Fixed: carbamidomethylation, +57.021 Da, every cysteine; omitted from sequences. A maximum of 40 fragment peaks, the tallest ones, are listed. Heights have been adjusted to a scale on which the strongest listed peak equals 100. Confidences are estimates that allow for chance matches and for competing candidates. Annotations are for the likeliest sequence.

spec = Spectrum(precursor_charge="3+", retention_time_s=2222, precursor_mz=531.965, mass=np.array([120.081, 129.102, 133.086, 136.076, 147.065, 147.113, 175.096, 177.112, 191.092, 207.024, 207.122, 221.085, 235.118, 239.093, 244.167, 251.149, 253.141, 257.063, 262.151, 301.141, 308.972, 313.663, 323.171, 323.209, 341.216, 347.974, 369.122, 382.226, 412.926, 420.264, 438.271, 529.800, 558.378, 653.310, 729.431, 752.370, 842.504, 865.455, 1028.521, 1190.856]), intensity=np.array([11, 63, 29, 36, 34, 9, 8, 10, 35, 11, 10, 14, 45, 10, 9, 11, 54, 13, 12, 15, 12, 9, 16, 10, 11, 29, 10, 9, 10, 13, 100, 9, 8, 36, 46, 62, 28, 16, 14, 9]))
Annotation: {"147.113": "y1", "244.167": "y2", "341.216": "y3", "438.271": "y4", "729.431": "y6", "842.504": "y7", "653.310": "b5", "752.370": "b6", "865.455": "b7", "1028.521": "b8", "129.102": "y1-H2O", "323.209": "y3-H2O", "420.264": "y4-H2O", "120.081": "immonium F", "136.076": "immonium Y"}
Rank 1: ADRYFVLYKPPPK
Confidence in the match: 99%
Elemental formula: C78H116N18O18
Calculated monoisotopic mass: 1592.8715 Da
Matched intensity: 52%
Bond coverage: 8 of 12
Taxon: Homo sapiens

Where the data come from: The sample originates from Homo sapiens. The protein sample was treated with trypsin for digestion. The fragments were produced by HCD.